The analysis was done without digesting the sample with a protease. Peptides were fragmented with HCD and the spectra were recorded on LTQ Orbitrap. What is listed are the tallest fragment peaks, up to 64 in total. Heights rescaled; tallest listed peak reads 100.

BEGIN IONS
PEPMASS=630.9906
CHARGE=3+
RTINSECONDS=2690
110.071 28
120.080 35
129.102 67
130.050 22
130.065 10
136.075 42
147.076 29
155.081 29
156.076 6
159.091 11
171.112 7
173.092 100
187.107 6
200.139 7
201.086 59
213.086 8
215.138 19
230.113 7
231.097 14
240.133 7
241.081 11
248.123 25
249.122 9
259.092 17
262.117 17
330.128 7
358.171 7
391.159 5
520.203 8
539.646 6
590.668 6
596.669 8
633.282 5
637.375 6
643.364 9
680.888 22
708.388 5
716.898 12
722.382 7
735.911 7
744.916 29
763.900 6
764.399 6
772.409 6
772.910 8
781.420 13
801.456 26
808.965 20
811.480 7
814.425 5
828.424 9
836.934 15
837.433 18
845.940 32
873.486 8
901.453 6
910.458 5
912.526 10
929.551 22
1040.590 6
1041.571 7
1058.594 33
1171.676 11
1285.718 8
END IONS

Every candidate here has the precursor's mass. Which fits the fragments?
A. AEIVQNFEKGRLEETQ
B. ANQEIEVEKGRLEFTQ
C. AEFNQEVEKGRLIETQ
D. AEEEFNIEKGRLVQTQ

Candidate D, AEEEFNIEKGRLVQTQ. Matches (b and y ions) = 5 for A, 3 for B, 6 for C and 14 for D.

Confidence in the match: 99%
What each peak is: 147.076 y1 +Q, 248.123 y2 +T, 801.456 y7, 929.551 y8 +K, 1058.594 y9 +E, 1171.676 y10 +I, 1285.718 y11 +N, 643.364 y11^2+, 716.898 y12^2+ +F, 781.420 y13^2+ +E, 845.940 y14^2+ +E, 910.458 y15^2+ +E, 201.086 b2 +AE, 330.128 b3 +E, 130.050 y1-NH3, 230.113 y2-H2O, 231.097 y2-NH3, 358.171 y3-H2O, 912.526 y8-NH3, 1040.590 y9-H2O, 1041.571 y9-NH3, 708.388 y12-NH3^2+, 772.409 y13-H2O^2+, 772.910 y13-NH3^2+, 836.934 y14-H2O^2+, 837.433 y14-NH3^2+, 901.453 y15-H2O^2+, 173.092 a2, 241.081 internal EE-H2O, 259.092 internal EE, 262.117 internal FN, 391.159 internal EFN, 520.203 internal EEFN, 120.080 imm. F